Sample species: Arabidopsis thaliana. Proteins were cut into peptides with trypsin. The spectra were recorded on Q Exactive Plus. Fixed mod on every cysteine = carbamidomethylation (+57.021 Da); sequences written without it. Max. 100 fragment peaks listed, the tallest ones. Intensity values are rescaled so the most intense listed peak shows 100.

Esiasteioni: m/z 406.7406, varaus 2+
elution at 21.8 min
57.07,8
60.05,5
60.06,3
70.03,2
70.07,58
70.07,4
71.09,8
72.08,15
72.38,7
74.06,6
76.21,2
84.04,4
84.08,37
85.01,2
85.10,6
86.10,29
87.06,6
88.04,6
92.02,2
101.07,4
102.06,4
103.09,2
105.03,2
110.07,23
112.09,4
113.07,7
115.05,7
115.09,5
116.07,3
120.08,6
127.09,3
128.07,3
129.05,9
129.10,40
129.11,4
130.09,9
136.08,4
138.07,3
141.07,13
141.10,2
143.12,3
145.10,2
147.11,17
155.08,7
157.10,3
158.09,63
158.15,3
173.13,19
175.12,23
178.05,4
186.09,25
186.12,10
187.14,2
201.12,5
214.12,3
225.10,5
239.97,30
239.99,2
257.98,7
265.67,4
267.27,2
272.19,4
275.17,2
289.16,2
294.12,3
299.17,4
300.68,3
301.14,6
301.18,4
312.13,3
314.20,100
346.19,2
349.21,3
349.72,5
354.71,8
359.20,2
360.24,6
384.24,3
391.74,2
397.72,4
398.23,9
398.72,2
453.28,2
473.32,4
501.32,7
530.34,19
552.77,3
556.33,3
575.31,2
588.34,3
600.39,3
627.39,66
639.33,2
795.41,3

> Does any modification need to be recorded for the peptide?
Nope.

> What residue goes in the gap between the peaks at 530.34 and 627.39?
The two peaks differ by 97.05; this matches proline (P), residue mass 97.05.

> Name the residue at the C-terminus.
Arginine, written R.

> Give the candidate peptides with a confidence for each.
NAPGLGKR
Certainty: 99%

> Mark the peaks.
70.07 is P immonium | 84.08 is K-NH3 immonium | 86.10 is L/I immonium | 87.06 is a(1) | 112.09 is R-NH3 immonium | 127.09 is int. PG-CO | 155.08 is int. PG | 158.09 is a(2) | 175.12 is y(1) | 186.09 is b(2) | 186.12 is int. GK | 265.67 is y(5)^2+ | 314.20 is y(6)^2+ | 349.72 is y(7)^2+ | 360.24 is y(3) | 398.23 is p-NH3^2+ | 453.28 is int. PGLGK | 473.32 is y(4) | 530.34 is y(5) | 627.39 is y(6)

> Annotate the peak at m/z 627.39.
Ion: y(6). m/z: 627.39. Corresponds to the last 6 residues (PGLGKR), charge 1+.